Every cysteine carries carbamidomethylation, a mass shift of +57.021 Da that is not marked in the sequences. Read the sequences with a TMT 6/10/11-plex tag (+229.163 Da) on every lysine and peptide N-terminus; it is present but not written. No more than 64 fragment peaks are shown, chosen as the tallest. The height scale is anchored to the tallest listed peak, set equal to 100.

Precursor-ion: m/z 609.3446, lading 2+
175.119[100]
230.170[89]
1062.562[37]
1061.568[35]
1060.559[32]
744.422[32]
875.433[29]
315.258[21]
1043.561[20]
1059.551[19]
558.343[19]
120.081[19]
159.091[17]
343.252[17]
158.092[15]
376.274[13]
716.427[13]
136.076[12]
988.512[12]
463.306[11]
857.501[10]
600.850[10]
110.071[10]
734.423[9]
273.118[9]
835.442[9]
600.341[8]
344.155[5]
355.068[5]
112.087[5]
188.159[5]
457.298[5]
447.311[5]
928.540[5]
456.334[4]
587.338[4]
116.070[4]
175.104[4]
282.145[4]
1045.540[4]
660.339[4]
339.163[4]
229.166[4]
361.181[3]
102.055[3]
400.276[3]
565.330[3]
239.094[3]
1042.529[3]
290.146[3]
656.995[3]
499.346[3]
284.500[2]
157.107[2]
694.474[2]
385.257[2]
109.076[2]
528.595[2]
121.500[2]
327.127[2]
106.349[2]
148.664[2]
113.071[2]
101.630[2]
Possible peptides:
* IGGTWLADR - near certain
Modifications: only the fixed ones | Elemental formula: C52[13C]4H89N14[15N]O15 | Calculated mass: 1216.6767 Da | Share of listed intensity explained: 58% | Measured neutral mass: 1216.675 Da | Residues whose order the peaks leave open: none
Matched peaks:
175.119[100] <y(1)>
230.170[89] <whole tag>
1062.562[37] <?>
1061.568[35] <?>
1060.559[32] <?>
744.422[32] <b(5)>
875.433[29] <y(8)>
315.258[21] <a(1)>
1043.561[20] <b(8)>
1059.551[19] <?>
558.343[19] <b(4)>
120.081[19] <?>
159.091[17] <imm W>
343.252[17] <b(1)>
158.092[15] <y(1)-NH3>
376.274[13] <?>
716.427[13] <a(5)>
136.076[12] <?>
988.512[12] <?>
463.306[11] <?>
857.501[10] <b(6)>
600.850[10] <?>
110.071[10] <?>
734.423[9] <?>
273.118[9] <y(2)-NH3>
835.442[9] <?>
600.341[8] <prec-H2O 2+>
344.155[5] <y(3)-NH3>
355.068[5] <?>
112.087[5] <imm R-NH3>
188.159[5] <?>
457.298[5] <b(3)>
447.311[5] <?>
928.540[5] <b(7)>
456.334[4] <?>
587.338[4] <?>
116.070[4] <?>
175.104[4] <?>
282.145[4] <?>
1045.540[4] <?>
660.339[4] <y(5)>
339.163[4] <?>
229.166[4] <?>
361.181[3] <y(3)>
102.055[3] <?>
400.276[3] <b(2)>
565.330[3] <?>
239.094[3] <?>
1042.529[3] <?>
290.146[3] <y(2)>
656.995[3] <?>
499.346[3] <?>
284.500[2] <?>
157.107[2] <y(1)-H2O>
694.474[2] <?>
385.257[2] <?>
109.076[2] <?>
528.595[2] <?>
121.500[2] <?>
327.127[2] <?>
106.349[2] <?>
148.664[2] <?>
113.071[2] <?>
101.630[2] <?>

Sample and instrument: Sample origin: Qipengyuania flava. Experimental condition: strain: 21-3; genome: CP032228; material: cells; genotype: wild type; medium: 2216E marine broth in artificial seawater. The peptides come from proteins digested with trypsin. How were the spectra acquired? On Q Exactive Plus, using HCD.